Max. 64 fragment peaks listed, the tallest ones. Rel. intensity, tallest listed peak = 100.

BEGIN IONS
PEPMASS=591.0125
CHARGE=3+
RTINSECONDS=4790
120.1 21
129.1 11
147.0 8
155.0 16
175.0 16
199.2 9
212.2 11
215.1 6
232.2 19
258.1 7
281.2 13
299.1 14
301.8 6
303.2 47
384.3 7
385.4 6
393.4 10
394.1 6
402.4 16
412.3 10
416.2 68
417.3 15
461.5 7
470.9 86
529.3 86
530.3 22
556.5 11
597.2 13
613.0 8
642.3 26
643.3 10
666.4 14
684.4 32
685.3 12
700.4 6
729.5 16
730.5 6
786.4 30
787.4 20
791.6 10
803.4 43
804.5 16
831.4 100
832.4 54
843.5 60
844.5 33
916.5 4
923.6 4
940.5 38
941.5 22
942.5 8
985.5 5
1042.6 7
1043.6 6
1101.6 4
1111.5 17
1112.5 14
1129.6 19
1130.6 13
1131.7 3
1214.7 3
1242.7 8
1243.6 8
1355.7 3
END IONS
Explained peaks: 120.1 [Imm-F] | 175.0 [y1] | 215.1 [y2-17] | 232.2 [y2] | 299.1 [b5^2+] | 303.2 [y3] | 416.2 [y4] | 417.3 [y4 isotope] | 470.9 [y10^2+] | 529.3 [y5] | 530.3 [y5 isotope] | 556.5 [b11-18^2+] | 597.2 [b5] | 613.0 [b12-18^2+] | 642.3 [y6] | 643.3 [y6 isotope] | 666.4 [b6-18] | 684.4 [b6] | 685.3 [b6 isotope] | 729.5 [y7] | 730.5 [y7 isotope] | 786.4 [y8] | 787.4 [y8 isotope] | 803.4 [a7] | 831.4 [b7] | 832.4 [b7 isotope] | 843.5 [y9] | 844.5 [y9 isotope] | 923.6 [y10-17] | 940.5 [y10] | 941.5 [y10 isotope] | 985.5 [b9] | 1042.6 [b10] | 1043.6 [b10 isotope] | 1111.5 [b11-18] | 1112.5 [b11-18 isotope] | 1129.6 [b11] | 1130.6 [b11 isotope] | 1242.7 [b12] | 1355.7 [b13]
Peptide: IDRVLSFPGGSLLLAGR (99%)
Modifications: none; Calculated monoisotopic mass: 1770.0152 Da; Intensity explained: 84%; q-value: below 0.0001; Protein: Cytoplasmic dynein 2 heavy chain 1 (DYNC2H1, Q8NCM8); Residues: 2640-2656; Taxon: Homo sapiens; Order not fixed by the main ion series: I1-L5

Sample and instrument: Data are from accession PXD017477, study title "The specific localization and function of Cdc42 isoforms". Origin (species): Homo sapiens. Sample details: strain: HEK; material: cell lysate; extract: GFP-Trap immunoprecipitation, on-bead trypsin/LysC digest; time: 2 days after transfection. Protease: trypsin. Instrument: Orbitrap Fusion (fragmentation by HCD). Fragment m/z values are accurate only to about 0.5.